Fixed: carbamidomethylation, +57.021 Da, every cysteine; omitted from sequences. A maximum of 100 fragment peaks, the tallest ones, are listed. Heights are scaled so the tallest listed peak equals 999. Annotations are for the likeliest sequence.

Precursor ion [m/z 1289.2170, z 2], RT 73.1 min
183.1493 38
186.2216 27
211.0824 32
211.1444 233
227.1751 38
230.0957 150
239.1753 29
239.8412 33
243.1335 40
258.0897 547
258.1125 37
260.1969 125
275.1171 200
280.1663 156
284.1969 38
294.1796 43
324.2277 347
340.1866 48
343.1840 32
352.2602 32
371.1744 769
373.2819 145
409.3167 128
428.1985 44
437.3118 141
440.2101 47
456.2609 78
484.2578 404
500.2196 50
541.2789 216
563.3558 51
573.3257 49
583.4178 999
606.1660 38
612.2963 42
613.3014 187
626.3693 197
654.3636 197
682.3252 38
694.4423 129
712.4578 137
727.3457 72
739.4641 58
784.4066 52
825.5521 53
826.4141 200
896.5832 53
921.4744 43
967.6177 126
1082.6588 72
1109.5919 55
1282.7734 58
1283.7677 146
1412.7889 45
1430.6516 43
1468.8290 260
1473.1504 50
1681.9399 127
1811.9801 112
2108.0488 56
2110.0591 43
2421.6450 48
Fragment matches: y2 +LK 260.1969 | y3 +L 373.2819 | y5 +PL 583.4178 | y6 +E 712.4578 | y7 +L 825.5521 | y8 +A 896.5832 | y9 +A 967.6177 | y10 +D 1082.6588 | y12 +SI 1282.7734 | y14 +GE 1468.8290 | y16 +NV 1681.9399 | b3 +LGL 284.1969 | b5 +PC 541.2789 | b6 +L 654.3636 | b10 1109.5919 | y6-H2O 694.4423 | a6 626.3693 | int(PLL) 324.2277 | int(LEP) 340.1866 | int(LPC) 371.1744 | int(GLPC) 428.1985 | int(PLLL) 437.3118 | int(LPCL) 484.2578 | int(PCLIE) 613.3014 | int(PCLIEN) 727.3457
Call: LGLPCLIENVGESIDAALEPLLLK
How sure: very strong, 99%
Calculated monoisotopic mass: 2576.4135 Da
Intensity explained: 62%
Bonds covered: 14 of 23
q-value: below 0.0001
Taxon: Leishmania mexicana

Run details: The analysed material came from Leishmania mexicana MHOM/GT/2001/U1103. The study asks how loss of the axonemal protein CFAP44 changes the protein composition of the Leishmania mexicana flagellar axoneme. Flagellar skeletons were purified from CFAP44 knockout promastigotes and the parental Cas9 T7 line and compared by label-free quantitative proteomics. Sample details: strain: MHOM/GT/2001/U1103 Cas9 T7; material: flagellar skeletons (axonemes) of promastigotes; genotype: parental (Cas9 T7); extract: detergent- and salt-insoluble flagellar skeleton fraction. The protease here was trypsin. Instrument: Q Exactive (fragmentation by HCD).